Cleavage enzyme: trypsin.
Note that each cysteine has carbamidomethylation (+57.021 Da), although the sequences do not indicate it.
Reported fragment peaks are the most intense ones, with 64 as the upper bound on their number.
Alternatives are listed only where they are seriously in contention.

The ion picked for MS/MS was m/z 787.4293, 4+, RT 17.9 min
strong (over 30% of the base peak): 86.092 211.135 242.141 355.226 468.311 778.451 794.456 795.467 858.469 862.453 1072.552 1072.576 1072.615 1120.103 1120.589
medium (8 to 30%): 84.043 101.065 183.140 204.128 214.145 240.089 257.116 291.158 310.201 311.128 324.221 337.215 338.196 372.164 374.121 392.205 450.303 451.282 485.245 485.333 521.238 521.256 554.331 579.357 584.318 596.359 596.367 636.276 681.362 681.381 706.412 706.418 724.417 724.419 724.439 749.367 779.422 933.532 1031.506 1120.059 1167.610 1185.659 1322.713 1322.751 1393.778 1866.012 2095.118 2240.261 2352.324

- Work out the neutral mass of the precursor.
  3145.688 Da, calculated as (m/z − 1.00728) × 4.

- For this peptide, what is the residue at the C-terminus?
  Lysine (K).

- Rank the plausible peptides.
  QILIQQALGSNDPIVYAHLPIILDETSGK
Conf.: 95%

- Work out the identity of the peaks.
  1072.576 is y10; 795.467 is b7; 468.311 is b4; 778.451 is b7-NH3; 862.453 is y8; 1120.103 is y21 2+; 706.418 is b6-H2O; 933.532 is y17 2+; 1185.659 is y11; 636.276 is y6; 749.367 is y7; 681.381 is int PIILDE; 596.367 is b5; 1393.778 is y13; 372.164 is int YAH; 724.439 is b6; 1866.012 is y17; 450.303 is b4-H2O; 521.256 is y5; 1167.610 is y22-H2O 2+; 579.357 is b5-NH3; 84.043 is imm E-H2O; 1322.713 is y12; 2095.118 is y19

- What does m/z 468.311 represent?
  m/z 468.311 is b4: the first 4 residues (QILI), charge 1+.